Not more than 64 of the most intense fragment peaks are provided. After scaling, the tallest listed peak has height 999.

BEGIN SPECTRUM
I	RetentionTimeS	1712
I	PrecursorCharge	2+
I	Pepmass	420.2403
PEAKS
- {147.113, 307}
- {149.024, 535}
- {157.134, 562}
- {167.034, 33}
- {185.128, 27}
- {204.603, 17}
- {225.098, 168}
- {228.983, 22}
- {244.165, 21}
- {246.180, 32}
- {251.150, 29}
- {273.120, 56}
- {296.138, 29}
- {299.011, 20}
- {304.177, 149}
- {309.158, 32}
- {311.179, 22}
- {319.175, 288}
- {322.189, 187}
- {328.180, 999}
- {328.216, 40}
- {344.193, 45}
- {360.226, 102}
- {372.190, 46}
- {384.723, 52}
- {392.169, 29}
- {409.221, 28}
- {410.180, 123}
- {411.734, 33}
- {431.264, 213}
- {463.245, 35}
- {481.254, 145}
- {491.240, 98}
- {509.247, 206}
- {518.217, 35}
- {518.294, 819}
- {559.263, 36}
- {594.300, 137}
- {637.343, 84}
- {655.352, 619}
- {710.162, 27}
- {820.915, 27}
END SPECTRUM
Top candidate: AIHSAGGVK - 99%
Mods: none
Elemental formula: C36H62N12O11
Precursor mass error: -0.1 ppm
Intensity explained: 75%
Cleavages seen: 7 of 8
Protein: Fis family transcriptional regulator (B9G79_11275, A0A1Z3N9I7)
Protein positions: 426-434
Species: Bdellovibrio bacteriovorus
Order not shown by the fragments: none
Fragment assignments: 147.113 -> y1, 157.134 -> a2, 185.128 -> b2, 225.098 -> int HS, 246.180 -> y2, 251.150 -> int IH, 273.120 -> int SAGG, 296.138 -> int HSA, 304.177 -> b3-H2O, 319.175 -> y7-H2O++, 322.189 -> b3, 328.180 -> y7++, 360.226 -> y4, 384.723 -> y8++, 409.221 -> b4, 431.264 -> y5, 518.294 -> y6, 594.300 -> b7, 637.343 -> y7-H2O, 655.352 -> y7

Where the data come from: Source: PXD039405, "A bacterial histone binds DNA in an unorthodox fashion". Recorded for this sample: organism: Bdellovibrio bacteriovorus; material: cells; extract: whole cell extract; method: Q Exactive, HCD, 120 min gradient. Digest: trypsin. Fragmentation was carried out by HCD.